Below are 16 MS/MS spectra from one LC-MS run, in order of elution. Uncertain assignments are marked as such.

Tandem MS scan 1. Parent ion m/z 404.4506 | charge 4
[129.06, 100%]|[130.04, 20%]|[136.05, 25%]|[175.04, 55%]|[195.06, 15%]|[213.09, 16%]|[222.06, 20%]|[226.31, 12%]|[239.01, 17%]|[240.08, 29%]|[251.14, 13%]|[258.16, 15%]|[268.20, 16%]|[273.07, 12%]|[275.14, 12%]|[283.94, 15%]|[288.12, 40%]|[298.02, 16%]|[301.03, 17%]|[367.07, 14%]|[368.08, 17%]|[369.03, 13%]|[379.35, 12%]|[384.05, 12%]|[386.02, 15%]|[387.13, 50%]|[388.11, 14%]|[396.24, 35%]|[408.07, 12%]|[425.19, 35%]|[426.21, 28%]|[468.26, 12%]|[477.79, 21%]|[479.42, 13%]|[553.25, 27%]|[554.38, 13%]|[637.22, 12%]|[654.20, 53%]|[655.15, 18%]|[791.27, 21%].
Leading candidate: EKQGAM(+15.99)YHTQHLR
Match confidence: very strong, 99%
Error: +0.0 ppm
Bonds covered: 9 of 12
Taxon: Homo sapiens
Observed mass: 1613.773 Da
Peaks accounted for: 175.04 = y1 +R; 288.12 = y2 +L; 425.19 = y3 +H; 553.25 = y4 +Q; 654.20 = y5 +T; 791.27 = y6 +H; 396.24 = y6(2+); 477.79 = y7(2+) +Y; 258.16 = b2 +EK; 222.06 = b4(2+) +QG; 637.22 = y5-17; 387.13 = y6-18(2+); 240.08 = b2-18; 213.09 = y3(2+) or b4-18(2+); 368.08 = b3-18 or y8(3+); 136.05 = imm Y; 554.38 = y4 iso1; 655.15 = y5 iso1

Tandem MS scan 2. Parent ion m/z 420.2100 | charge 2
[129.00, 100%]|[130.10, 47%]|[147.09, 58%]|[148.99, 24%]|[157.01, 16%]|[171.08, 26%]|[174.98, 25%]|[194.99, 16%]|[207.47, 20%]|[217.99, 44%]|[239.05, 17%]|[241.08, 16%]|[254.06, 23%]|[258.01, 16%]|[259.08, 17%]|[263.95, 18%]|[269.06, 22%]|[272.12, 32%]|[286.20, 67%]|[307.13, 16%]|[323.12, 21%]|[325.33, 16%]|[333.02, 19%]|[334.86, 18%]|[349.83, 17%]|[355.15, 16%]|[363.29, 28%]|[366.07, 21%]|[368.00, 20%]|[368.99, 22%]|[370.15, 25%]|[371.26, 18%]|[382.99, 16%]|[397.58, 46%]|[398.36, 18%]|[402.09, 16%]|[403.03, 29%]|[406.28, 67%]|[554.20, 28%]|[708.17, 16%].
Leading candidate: unidentified
Observed mass: 838.405 Da

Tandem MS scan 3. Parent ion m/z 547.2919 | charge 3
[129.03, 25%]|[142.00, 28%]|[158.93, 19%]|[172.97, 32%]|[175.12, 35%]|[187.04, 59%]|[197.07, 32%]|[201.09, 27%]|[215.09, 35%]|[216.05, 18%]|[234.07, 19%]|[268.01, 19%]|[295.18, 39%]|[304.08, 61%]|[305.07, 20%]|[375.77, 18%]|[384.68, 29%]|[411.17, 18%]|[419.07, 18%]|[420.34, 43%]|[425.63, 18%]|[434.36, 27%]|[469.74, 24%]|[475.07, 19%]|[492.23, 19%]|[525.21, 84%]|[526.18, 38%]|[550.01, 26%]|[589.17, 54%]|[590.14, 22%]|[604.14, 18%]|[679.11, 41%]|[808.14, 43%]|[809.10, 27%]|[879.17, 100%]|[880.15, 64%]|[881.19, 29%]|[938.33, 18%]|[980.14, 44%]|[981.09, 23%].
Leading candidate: TGKAEHGSVALPAVM(+15.99)R
Match confidence: strong, 90%
Error: +1.6 ppm
Bonds covered: 7 of 15
Taxon: Homo sapiens
Observed mass: 1638.854 Da
Peaks accounted for: 175.12 = y1 +R; 492.23 = y4 +AVM(+15.99); 589.17 = y5 +P; 295.18 = y5(2+); 158.93 = b2 +TG; 384.68 = b8(2+); 434.36 = b9(2+) +V; 938.33 = b10 +A; 469.74 = b10(2+); 304.08 = y2-18; 375.77 = b8-18(2+); 590.14 = y5 iso1

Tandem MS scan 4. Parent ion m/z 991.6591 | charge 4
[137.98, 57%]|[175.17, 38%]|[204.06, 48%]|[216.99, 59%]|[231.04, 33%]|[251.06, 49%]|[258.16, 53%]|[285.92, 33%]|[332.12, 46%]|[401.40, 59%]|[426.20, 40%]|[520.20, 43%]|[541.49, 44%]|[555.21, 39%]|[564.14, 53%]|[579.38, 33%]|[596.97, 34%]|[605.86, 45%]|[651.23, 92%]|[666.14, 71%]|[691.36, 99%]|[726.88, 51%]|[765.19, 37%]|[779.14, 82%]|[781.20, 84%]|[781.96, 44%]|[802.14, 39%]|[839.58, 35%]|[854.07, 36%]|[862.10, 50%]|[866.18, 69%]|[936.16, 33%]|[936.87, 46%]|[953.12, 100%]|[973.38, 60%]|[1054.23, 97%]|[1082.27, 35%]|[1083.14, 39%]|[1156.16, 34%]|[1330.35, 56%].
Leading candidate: LHSAEQDADDEAADDTDDTSSVTSSASSTTSSQSGSGTSR
Match confidence: strong, 90%
Error: -1.4 ppm
Bonds covered: 12 of 39
Taxon: Homo sapiens
Observed mass: 3962.607 Da
Peaks accounted for: 175.17 = y1 +R; 564.14 = y6; 651.23 = y7 +S; 779.14 = y8 +Q; 866.18 = y9 +S; 953.12 = y10 +S; 1054.23 = y11 +T; 1083.14 = y23(2+); 251.06 = b2 +LH; 666.14 = b6; 781.20 = b7 +D; 1082.27 = b10 +ADD; 541.49 = b10(2+)

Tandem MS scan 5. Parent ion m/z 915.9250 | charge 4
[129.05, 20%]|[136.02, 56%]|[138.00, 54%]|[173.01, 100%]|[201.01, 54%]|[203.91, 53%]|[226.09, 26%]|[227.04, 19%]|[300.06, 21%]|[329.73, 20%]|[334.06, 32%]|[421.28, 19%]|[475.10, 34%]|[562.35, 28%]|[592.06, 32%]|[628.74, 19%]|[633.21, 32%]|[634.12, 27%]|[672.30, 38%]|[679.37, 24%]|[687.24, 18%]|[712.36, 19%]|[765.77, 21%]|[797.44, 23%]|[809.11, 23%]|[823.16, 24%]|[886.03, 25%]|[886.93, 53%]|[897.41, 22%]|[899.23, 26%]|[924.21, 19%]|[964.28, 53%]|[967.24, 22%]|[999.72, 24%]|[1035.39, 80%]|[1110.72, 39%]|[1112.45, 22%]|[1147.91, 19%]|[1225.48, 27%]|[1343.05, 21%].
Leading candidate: SLVEPKEDEKGDDVDDPENQNSALADTDASGGLTK picked at isotope +1
Match confidence: strong, 90%
Bonds covered: 8 of 34
Observed mass: 3659.671 Da (M+1 peak)
Peaks accounted for: 475.10 = y5; 562.35 = y6 +S; 633.21 = y7 +A; 964.28 = y10 +DTD; 1035.39 = y11 +A; 201.01 = b2 +SL; 300.06 = b3 +V; 999.72 = b18(2+); 129.05 = y1-18; 173.01 = a2

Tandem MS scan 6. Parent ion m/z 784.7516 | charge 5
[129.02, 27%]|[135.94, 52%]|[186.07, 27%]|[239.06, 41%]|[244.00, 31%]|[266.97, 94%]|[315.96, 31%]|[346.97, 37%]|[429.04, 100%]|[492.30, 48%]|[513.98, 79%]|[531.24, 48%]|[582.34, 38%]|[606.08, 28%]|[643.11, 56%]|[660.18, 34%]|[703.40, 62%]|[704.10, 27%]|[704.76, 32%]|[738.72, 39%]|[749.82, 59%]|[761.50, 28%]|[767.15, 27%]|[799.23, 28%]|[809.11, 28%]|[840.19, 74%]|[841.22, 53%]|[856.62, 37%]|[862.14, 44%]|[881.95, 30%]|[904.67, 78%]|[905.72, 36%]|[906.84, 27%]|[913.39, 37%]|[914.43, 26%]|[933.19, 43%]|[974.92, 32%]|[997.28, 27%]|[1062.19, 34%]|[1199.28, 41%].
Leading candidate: HEIDSYDDRFQSADETGQDLVNANHEASDEVREK
Match confidence: strong, 90%
Error: +1.3 ppm
Bonds covered: 13 of 33
Taxon: Homo sapiens
Observed mass: 3918.722 Da
Peaks accounted for: 531.24 = y4; 660.18 = y5 +E; 862.14 = y7 +SD; 933.19 = y8 +A; 1062.19 = y9 +E; 1199.28 = y10 +H; 749.82 = y13(2+) +NAN; 799.23 = y14(2+) +V; 913.39 = y16(2+) +DL; 704.76 = y19(3+) +TGQ; 266.97 = b2 +HE; 704.10 = b11(2+); 840.19 = b14(2+) +SAD; 904.67 = b15(2+) +E; 129.02 = y1-18; 997.28 = y18-17(2+) or y18-18(2+); 135.94 = imm Y

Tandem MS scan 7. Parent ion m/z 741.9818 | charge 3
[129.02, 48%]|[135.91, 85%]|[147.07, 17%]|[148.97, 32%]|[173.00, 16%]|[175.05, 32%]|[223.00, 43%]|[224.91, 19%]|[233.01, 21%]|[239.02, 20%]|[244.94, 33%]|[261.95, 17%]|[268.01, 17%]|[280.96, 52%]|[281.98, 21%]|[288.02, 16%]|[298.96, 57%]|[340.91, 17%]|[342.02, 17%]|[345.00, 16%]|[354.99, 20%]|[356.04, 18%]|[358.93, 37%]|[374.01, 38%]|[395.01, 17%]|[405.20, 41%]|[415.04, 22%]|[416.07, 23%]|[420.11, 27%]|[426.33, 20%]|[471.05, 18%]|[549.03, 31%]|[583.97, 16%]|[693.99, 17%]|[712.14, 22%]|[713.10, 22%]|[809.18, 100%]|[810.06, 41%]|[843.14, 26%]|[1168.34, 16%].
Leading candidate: SYPM(+15.99)EPM(+15.99)VNGGGYPYESASR
Match confidence: strong, 90%
Error: -0.6 ppm
Bonds covered: 6 of 19
Taxon: Homo sapiens
Observed mass: 2222.924 Da
Peaks accounted for: 175.05 = y1 +R; 261.95 = y2 +S; 420.11 = y4 +SA; 549.03 = y5 +E; 712.14 = y6 +Y; 809.18 = y7 +P; 405.20 = y7(2+); 233.01 = b2-18; 223.00 = a2; 135.91 = imm Y; 810.06 = y7 iso1

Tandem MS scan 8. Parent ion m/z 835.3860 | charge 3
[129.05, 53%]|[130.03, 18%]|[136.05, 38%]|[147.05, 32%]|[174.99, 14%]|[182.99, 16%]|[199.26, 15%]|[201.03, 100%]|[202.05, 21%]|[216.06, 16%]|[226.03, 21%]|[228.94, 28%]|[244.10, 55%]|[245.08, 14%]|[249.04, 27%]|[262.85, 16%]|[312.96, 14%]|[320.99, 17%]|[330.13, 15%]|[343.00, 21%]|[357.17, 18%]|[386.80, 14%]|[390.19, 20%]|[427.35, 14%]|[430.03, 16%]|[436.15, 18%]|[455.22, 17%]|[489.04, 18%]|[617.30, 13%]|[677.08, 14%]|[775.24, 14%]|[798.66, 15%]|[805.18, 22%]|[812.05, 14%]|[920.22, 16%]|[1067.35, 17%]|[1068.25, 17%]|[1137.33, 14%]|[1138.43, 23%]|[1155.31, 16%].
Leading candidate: DLNSQADSLM(+15.99)TSSAFDTSQVKDK
Match confidence: very strong, 99%
Error: -0.9 ppm
Bonds covered: 10 of 22
Taxon: Homo sapiens
Observed mass: 2503.136 Da
Peaks accounted for: 147.05 = y1 +K; 390.19 = y3 +KD; 489.04 = y4 +V; 617.30 = y5 +Q; 805.18 = y7 +TS; 920.22 = y8 +D; 1067.35 = y9 +F; 228.94 = b2 +DL; 343.00 = b3 +N; 430.03 = b4 +S; 129.05 = y1-18; 201.03 = a2; 1138.43 = y10 or y21(2+)

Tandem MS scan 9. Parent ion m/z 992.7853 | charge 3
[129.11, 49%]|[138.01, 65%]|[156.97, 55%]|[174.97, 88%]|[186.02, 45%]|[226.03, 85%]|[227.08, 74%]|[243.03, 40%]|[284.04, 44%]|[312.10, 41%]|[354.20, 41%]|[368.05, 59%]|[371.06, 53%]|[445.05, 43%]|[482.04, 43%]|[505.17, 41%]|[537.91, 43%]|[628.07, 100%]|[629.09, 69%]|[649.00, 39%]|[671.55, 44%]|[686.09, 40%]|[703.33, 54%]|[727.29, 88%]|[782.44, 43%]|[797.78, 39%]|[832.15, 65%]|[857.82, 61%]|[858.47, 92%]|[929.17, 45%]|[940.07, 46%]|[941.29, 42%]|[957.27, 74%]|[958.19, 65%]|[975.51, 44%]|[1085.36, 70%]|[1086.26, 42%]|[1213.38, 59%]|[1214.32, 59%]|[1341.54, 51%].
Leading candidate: SGSSGPETFNVGSM(+15.99)PSPQQQVMVGQMHR
Match confidence: strong, 85%
Competing matches: anything else (very weak, 15%)
Error: +0.6 ppm
Bonds covered: 10 of 27
Taxon: Homo sapiens
Observed mass: 2975.334 Da
Peaks accounted for: 174.97 = y1 +R; 312.10 = y2 +H; 628.07 = y5 +GQM; 727.29 = y6 +V; 858.47 = y7 +M; 1085.36 = y9 +QV; 1213.38 = y10 +Q; 1341.54 = y11 +Q; 929.17 = y16(2+); 703.33 = b8; 671.55 = y18(3+) or y11(2+); 957.27 = y8 or y17(2+); 1086.26 = y9 iso1

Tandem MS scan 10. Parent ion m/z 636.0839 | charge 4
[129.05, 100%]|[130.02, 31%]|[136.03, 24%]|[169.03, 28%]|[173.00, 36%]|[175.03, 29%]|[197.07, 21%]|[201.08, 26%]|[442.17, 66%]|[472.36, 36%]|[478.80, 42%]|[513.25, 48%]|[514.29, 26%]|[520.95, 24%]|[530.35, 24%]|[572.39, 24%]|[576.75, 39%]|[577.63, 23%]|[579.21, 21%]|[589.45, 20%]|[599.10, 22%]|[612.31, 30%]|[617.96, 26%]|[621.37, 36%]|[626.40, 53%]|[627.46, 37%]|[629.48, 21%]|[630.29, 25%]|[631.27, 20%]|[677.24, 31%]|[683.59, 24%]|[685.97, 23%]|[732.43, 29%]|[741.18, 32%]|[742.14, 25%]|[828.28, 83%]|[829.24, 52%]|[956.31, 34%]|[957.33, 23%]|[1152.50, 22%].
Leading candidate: QEDM(+15.99)KGHFSISIPVKSDIAPVAR
Match confidence: strong, 90%
Error: +0.3 ppm
Bonds covered: 9 of 22
Taxon: Homo sapiens
Observed mass: 2540.306 Da
Peaks accounted for: 175.03 = y1 +R; 173.00 = y3(2+) +VA; 442.17 = y4 +P; 513.25 = y5 +A; 626.40 = y6 +I; 741.18 = y7 +D; 828.28 = y8 +S; 956.31 = y9 +K; 478.80 = y9(2+); 1152.50 = y11 +PV; 576.75 = y11(2+); 677.24 = y13(2+) or b18(3+); 829.24 = y8 iso1; 957.33 = y9 iso1

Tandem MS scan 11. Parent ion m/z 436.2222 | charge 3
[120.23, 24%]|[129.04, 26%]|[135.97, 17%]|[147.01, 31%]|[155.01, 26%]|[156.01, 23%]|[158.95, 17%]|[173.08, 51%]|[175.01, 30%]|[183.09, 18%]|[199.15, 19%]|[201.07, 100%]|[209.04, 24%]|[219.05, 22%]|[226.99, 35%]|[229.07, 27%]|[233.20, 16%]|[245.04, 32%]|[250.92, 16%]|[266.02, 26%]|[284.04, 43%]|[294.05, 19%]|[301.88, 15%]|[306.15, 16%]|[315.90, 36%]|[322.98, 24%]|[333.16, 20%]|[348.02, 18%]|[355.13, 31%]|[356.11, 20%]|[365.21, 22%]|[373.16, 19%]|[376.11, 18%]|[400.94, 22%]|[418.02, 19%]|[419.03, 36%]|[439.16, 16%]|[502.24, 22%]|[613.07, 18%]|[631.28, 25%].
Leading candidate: SLDTITLSGDER
Match confidence: weak, 40%
Competing matches: anything else (weak, 60%)
Observed mass: 1305.645 Da
Peaks accounted for: 175.01 = y1 +R; 419.03 = y3 +DE; 201.07 = b2 +SL; 631.28 = b6; 373.16 = b7(2+) +L; 173.08 = a2; 315.90 = b6(2+) or b3; 502.24 = b10(2+) or a5

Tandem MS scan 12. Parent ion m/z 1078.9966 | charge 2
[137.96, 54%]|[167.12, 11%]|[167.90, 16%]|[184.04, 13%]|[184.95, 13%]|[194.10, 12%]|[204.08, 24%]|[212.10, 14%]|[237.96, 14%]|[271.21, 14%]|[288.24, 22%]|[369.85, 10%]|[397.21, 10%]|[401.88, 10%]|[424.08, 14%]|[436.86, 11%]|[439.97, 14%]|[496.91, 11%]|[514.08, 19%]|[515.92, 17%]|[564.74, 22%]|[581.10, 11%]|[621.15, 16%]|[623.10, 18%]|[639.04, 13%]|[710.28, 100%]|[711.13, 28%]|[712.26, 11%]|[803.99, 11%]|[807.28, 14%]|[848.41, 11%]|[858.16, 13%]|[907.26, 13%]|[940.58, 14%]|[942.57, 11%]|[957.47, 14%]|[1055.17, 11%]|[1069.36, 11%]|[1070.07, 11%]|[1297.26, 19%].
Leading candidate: unassigned
Observed mass: 2155.979 Da

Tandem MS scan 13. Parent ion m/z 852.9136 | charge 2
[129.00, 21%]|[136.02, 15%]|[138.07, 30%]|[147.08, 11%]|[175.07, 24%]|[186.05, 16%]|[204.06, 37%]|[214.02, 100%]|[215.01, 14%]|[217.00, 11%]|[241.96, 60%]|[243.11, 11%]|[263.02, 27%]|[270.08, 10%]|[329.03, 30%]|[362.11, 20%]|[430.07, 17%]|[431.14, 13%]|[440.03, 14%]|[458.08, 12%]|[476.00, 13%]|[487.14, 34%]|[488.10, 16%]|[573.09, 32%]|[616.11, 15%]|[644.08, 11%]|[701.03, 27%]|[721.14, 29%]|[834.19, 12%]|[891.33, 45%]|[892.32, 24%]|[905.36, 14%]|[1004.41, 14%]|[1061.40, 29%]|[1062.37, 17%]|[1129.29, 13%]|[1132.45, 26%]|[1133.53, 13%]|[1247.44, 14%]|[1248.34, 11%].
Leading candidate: QISEDSERTGGSPSVR
Match confidence: strong, 90%
Error: +3.0 ppm
Bonds covered: 4 of 15
Taxon: Homo sapiens
Observed mass: 1703.813 Da
Peaks accounted for: 175.07 = y1 +R; 1132.45 = y11; 241.96 = b2 +QI; 329.03 = b3 +S; 573.09 = b5 +ED; 440.03 = b4-18; 214.02 = a2; 430.07 = a4; 458.08 = b4 or y4; 1247.44 = y12 or b12; 1133.53 = y11 iso1

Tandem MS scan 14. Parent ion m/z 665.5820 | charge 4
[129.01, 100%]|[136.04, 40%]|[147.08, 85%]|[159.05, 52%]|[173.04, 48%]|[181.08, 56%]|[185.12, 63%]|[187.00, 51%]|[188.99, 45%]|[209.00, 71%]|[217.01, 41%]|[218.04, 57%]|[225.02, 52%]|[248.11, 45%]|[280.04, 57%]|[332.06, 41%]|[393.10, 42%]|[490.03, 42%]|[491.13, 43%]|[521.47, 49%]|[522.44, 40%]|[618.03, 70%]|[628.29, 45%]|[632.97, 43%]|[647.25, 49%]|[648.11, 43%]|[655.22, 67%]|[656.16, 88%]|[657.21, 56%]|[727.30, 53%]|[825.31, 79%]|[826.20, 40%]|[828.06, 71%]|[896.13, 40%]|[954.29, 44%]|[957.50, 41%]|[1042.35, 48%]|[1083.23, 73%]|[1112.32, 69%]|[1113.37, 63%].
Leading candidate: EPVLTSEDYGKDLVASEGLFHSHK picked at isotope +1
Match confidence: strong, 90%
Bonds covered: 5 of 23
Observed mass: 2658.299 Da (M+1 peak)
Peaks accounted for: 147.08 = y1 +K; 655.22 = y5; 825.31 = y7 +GL; 954.29 = y8 +E; 1112.32 = y10 +AS; 129.01 = y1-18; 136.04 = imm Y; 826.20 = y7 iso1

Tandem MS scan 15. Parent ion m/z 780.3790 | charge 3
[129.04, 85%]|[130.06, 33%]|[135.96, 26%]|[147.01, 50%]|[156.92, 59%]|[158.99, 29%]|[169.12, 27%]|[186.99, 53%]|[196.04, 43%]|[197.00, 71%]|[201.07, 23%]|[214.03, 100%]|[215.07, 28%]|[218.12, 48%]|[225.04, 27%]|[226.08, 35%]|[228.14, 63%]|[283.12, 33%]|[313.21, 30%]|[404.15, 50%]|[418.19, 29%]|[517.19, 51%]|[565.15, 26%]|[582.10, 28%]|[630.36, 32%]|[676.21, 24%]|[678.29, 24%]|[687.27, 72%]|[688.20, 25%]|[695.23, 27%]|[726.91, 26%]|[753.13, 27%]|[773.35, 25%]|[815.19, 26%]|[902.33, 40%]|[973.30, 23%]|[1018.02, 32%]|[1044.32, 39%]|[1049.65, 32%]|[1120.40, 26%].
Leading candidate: QIGENETDERFQDVLM(+15.99)SLAK
Match confidence: strong, 90%
Error: +1.7 ppm
Bonds covered: 7 of 19
Taxon: Homo sapiens
Observed mass: 2338.115 Da
Peaks accounted for: 147.01 = y1 +K; 218.12 = y2 +A; 418.19 = y4 +SL; 565.15 = y5 +M(+15.99); 283.12 = y5(2+); 678.29 = y6 +L; 726.91 = y12(2+); 1049.65 = y18(2+); 129.04 = y1-18; 201.07 = y2-17; 313.21 = y3-18; 225.04 = b2-17; 214.03 = a2

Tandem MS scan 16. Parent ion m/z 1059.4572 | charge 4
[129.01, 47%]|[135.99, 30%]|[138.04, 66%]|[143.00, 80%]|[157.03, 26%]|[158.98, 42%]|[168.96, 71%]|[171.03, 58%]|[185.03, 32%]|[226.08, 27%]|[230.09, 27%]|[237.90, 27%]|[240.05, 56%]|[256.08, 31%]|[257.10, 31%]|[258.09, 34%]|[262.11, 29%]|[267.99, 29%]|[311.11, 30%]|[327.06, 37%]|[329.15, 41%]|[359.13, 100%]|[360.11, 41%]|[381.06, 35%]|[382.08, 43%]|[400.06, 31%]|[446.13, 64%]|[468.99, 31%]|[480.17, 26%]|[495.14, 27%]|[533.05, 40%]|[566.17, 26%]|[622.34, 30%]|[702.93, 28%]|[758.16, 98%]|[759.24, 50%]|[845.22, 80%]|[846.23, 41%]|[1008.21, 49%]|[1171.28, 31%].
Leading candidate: GISTSAASPAVGTVGM(+15.99)DM(+15.99)DEDDDFSKWNFYYSPQSSPDK
Match confidence: strong, 90%
Error: +1.3 ppm
Bonds covered: 6 of 38
Taxon: Homo sapiens
Observed mass: 4233.800 Da
Peaks accounted for: 262.11 = y2 +DK; 533.05 = y5 +SSP; 758.16 = y7 +PQ; 845.22 = y8 +S; 171.03 = b2 +GI; 258.09 = b3 +S; 129.01 = y1-18; 240.05 = b3-18; 143.00 = a2; 230.09 = a3; 359.13 = y3 or b4; 446.13 = y4 or b5; 135.99 = imm Y; 158.98 = imm W; 759.24 = y7 iso1; 846.23 = y8 iso1

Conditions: The sample is from Homo sapiens. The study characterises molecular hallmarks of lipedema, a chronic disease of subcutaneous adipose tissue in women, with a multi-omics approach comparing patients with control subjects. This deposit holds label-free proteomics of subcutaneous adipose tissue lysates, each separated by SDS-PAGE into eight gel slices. Sample conditions: run type: fraction series; material: subcutaneous adipose tissue; fraction: gel slice 1. Enzyme: trypsin. Data acquired on Orbitrap Fusion Lumos. The fragment scans are low resolution (about ±0.5 m/z).